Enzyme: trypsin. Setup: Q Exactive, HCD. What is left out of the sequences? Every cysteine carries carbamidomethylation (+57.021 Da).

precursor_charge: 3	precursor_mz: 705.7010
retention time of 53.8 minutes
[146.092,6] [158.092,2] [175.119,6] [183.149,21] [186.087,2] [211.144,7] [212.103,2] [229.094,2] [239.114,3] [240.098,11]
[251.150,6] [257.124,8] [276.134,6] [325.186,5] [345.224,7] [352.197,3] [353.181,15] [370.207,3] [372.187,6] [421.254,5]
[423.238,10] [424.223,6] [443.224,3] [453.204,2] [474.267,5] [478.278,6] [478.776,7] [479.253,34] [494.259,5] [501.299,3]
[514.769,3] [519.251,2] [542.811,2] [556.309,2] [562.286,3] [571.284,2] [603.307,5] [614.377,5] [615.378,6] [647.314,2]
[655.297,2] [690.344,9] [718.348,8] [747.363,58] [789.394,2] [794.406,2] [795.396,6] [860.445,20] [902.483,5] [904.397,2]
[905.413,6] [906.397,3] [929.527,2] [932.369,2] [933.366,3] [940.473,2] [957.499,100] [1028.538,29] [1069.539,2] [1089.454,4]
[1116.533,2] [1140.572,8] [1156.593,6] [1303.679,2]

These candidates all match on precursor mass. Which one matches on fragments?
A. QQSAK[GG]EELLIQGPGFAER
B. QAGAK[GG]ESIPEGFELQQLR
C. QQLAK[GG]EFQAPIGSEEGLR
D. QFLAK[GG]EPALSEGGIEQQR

QQLAK[GG]EFQAPIGSEEGLR, listed as C.

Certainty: 99%
Annotated peaks: 158.092 y1-NH3; 175.119 y1; 183.149 int PI-CO; 211.144 int PI; 239.114 b2-H2O; 240.098 b2-NH3; 257.124 b2; 276.134 int FQ; 345.224 y3; 352.197 b3-H2O; 353.181 b3-NH3; 370.207 b3; 372.187 int K[GG]E; 423.238 b4-H2O; 424.223 b4-NH3; 443.224 int AK[GG]E; 474.267 y4; 479.253 y9 2+; 514.769 y10 2+; 556.309 int LAK[GG]E; 571.284 b9-NH3 2+; 603.307 y5; 647.314 int K[GG]EFQ; 690.344 y6; 747.363 y7; 795.396 b6-NH3; 860.445 y8; 940.473 y9-NH3; 957.499 y9; 1028.538 y10; 1069.539 b8-H2O; 1140.572 b9-H2O; 1156.593 y11